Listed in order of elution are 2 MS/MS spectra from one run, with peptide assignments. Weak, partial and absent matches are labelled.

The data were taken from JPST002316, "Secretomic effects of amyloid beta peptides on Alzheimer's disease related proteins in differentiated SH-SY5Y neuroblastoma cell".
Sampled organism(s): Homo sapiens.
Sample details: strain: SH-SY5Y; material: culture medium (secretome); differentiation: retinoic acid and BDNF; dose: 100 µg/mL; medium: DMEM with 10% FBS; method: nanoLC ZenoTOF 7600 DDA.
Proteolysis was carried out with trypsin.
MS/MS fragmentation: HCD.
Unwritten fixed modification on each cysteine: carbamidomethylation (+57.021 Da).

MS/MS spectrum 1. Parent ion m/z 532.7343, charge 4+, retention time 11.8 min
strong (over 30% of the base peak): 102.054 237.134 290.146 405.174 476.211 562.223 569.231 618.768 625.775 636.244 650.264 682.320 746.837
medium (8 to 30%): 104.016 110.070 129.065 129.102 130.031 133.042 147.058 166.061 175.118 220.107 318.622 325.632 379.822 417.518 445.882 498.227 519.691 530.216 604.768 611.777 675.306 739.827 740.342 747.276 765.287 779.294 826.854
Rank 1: VHKE[Methyl]CCHGDLLECADDR, speculative; alternatively VHKECCHGD[Methyl]LLECADDR, speculative; alternatively VHK[Methyl]ECCHGDLLECADDR, speculative; alternatively VHKECCHGDLLE[Methyl]CADDR, speculative
Marked peaks (first sequence):
y1 175.118
y2 290.146
y3 405.174
y4 476.211
y5 636.244
y5^2+ 318.622
y6 765.287
b2 237.134
b9^2+ 569.231
b9^3+ 379.822
b10^2+ 625.775
b10^3+ 417.518
b11^2+ 682.320
b12^2+ 746.837
b12^3+ 498.227
b13^2+ 826.854
y6-H2O 747.276
imm E 102.054
imm H 110.070
imm C(cam) 133.042

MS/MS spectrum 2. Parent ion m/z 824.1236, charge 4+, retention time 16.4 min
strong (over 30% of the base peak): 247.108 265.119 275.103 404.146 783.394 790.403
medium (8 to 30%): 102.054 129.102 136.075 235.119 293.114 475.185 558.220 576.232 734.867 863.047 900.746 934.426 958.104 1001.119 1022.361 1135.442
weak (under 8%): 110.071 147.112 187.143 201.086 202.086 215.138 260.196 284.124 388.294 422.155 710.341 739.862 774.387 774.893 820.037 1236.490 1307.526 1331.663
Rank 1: EYEATLE[Methyl]ECCAKDDPHACYSTVFDKLK, speculative; alternatively EYEATLEE[Methyl]CCAKDDPHACYSTVFDKLK, speculative; alternatively EYEATLEECCAKD[Methyl]DPHACYSTVFDKLK, speculative; alternatively EYEATLEECCAKDD[Methyl]PHACYSTVFDKLK, speculative
Marked peaks (first sequence):
y1 147.112
y2 260.196
y3 388.294
y11 1331.663
y12^2+ 734.867
y13^2+ 783.394
y21^3+ 863.047
y22^3+ 900.746
y23^3+ 934.426
y24^3+ 958.104
y25^3+ 1001.119
b2 293.114
b3 422.155
y1-H2O 129.102
y13-H2O^2+ 774.387
b2-H2O 275.103
b3-H2O 404.146
b4-H2O 475.185
b5-H2O 576.232
a1 102.054
a2 265.119
int(TL-CO) 187.143
int(EA) 201.086
int(TL) 215.138
int(PH) 235.119
imm H 110.071
imm Y 136.075
y13-H2O^2+ M+1 774.893